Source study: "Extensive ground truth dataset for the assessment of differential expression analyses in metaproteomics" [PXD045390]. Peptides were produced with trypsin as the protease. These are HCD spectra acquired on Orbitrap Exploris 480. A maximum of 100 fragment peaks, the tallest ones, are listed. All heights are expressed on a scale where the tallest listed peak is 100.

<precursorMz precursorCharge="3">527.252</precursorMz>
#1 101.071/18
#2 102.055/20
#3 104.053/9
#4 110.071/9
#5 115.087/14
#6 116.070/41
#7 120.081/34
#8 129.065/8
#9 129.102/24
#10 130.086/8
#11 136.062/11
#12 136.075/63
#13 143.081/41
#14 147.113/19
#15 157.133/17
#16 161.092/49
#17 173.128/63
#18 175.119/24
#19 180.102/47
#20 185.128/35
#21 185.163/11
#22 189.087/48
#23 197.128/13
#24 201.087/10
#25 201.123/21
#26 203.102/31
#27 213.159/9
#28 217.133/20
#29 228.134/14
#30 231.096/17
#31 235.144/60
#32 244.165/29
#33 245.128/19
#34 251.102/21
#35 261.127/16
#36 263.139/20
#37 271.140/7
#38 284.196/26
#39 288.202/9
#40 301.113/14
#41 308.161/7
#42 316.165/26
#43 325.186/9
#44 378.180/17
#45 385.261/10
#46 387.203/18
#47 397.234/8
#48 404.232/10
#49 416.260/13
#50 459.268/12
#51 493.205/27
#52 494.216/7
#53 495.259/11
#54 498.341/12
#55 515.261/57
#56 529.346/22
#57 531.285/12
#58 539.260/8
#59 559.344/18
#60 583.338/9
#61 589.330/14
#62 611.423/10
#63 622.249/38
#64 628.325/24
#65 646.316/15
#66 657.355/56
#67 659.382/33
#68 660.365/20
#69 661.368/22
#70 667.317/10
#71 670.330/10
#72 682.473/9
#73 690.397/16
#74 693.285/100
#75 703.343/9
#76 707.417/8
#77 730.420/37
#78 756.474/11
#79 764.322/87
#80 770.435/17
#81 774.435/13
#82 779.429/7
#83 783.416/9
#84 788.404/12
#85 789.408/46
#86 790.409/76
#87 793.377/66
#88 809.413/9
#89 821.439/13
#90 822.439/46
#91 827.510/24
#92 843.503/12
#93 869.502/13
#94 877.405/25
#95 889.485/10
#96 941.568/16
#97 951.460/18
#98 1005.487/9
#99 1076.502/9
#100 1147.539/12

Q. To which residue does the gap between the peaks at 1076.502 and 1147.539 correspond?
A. Subtraction gives 71.037, which matches the residue mass of alanine (A) (71.037).

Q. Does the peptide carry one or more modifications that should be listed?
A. Yes (carbamidomethylation on C13).

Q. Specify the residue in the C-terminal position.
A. K, lysine.

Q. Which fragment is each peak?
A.
101.071 → imm(Q)
102.055 → imm(E)
120.081 → imm(F)
129.102 → y1-18
130.086 → y1-17
147.113 → y1
161.092 → a2
189.087 → b2
201.123 → y2-17
271.140 → internal AAQ
316.165 → internal PFA
378.180 → y3
387.203 → internal PFAA
493.205 → y4
515.261 → internal PFAAQ
622.249 → y5
693.285 → y6
703.343 → b7
764.322 → y7
877.405 → y8
1076.502 → y10
1147.539 → y11

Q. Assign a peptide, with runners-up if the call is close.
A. STPFAAQIAAEDC[Carbamidomethyl]AK, probability 99%